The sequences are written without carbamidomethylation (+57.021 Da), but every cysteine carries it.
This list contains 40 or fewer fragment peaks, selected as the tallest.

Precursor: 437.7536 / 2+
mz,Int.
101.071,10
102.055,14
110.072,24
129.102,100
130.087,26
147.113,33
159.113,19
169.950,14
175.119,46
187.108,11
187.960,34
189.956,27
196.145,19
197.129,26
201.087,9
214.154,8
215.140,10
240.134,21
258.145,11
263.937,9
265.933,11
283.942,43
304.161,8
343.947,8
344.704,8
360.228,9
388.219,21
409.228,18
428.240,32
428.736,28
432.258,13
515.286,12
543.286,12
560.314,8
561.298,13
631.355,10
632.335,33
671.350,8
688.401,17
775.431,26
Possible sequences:
#1 VSAEKVNK (prob. 98%)
Mods: none
Calculated mass: 873.4920 Da
Share of listed intensity explained: 41%
Backbone bonds with an ion: 5 of 7
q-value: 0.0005
From protein: Cold shock domain-containing protein E1 (CSDE1, O75534)
Location: 574-581
Neutral mass: 873.493 Da
Stretches of unproven order: E4-K5, V6-N7
What each peak is:
  147.113 y_1
  360.228 y_3
  688.401 y_6
  344.704 y_6++
  775.431 y_7
  388.219 y_7++
  187.108 b_2
  258.145 b_3
  515.286 b_5
  129.102 y_1-H2O
  130.087 y_1-NH3
  240.134 b_3-H2O
  159.113 a_2
  102.055 immonium E

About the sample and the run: This one is from Homo sapiens. The study asks whether proteolytic degradation of podocyte cytoskeletal proteins in kidneys donated after brain death relates to post-transplant graft dysfunction. Pooled donor kidney biopsies from suboptimal and good outcome groups were separated by SDS-PAGE, and gel lanes were cut into slices for protein topography and migration analysis (PROTOMAP). Each pool was run in two aliquot lanes. Biopsies homogenised in RIPA with inhibitors; pools of five per outcome separated by SDS-PAGE, lanes cut into horizontal slices, in-gel reduction, alkylation and trypsin digestion; nano-UHPLC-MS/MS on Q Exactive HF, label-free. Sample conditions: run type: fraction series; material: kidney cortex biopsy, pooled; fraction: gel slice 08. The enzyme used for digestion was trypsin. Measurements were performed with Q Exactive HF as the instrument.